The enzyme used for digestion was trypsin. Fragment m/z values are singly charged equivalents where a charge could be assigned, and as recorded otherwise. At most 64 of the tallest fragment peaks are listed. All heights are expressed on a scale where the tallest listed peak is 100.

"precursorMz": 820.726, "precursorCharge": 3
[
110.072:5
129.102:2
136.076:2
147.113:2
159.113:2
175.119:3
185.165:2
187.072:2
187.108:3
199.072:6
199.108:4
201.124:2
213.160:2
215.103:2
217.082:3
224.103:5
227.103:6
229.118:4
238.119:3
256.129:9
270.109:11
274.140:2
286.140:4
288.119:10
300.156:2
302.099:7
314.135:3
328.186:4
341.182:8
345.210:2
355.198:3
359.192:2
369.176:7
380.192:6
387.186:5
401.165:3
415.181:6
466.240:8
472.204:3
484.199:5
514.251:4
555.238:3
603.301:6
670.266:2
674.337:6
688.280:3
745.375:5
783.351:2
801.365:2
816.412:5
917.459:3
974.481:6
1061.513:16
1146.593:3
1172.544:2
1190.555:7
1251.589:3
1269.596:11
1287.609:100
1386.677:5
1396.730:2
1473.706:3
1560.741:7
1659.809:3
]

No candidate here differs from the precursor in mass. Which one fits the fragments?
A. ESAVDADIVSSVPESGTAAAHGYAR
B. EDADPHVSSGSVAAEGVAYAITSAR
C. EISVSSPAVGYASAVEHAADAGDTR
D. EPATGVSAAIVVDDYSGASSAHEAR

A

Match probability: 99%
Peaks accounted for: 110.072 is imm H, 136.076 is imm Y, 159.113 is internal-VS-CO, 175.119 is y(1), 185.165 is internal-IV-CO, 187.072 is internal-DA, 187.108 is internal-VS, 199.072 is b(2)-H2O, 199.108 is internal-PE-CO, 201.124 is internal-DI-CO, 213.160 is internal-IV, 215.103 is internal-VD, 217.082 is b(2), 227.103 is internal-PE, 229.118 is internal-DI, 256.129 is internal-VSS-H2O, 270.109 is b(3)-H2O, 274.140 is internal-VSS, 286.140 is internal-AVD, 288.119 is b(3), 300.156 is internal-ADI, 302.099 is internal-DAD, 314.135 is internal-PES, 328.186 is internal-DIV, 359.192 is a(4), 369.176 is b(4)-H2O, 387.186 is b(4), 401.165 is internal-VDAD, 415.181 is internal-DADI, 466.240 is y(4), 472.204 is internal-PESGT, 484.199 is b(5)-H2O, 555.238 is b(6)-H2O, 603.301 is y(5), 670.266 is b(7)-H2O, 674.337 is y(6), 688.280 is b(7), 745.375 is y(7), 783.351 is b(8)-H2O, 801.365 is b(8), 816.412 is y(8), 917.459 is y(9), 974.481 is y(10), 1061.513 is y(11), 1172.544 is y(12)-H2O, 1190.555 is y(12), 1269.596 is y(13)-H2O, 1287.609 is y(13), 1386.677 is y(14), 1473.706 is y(15), 1560.741 is y(16), 1659.809 is y(17)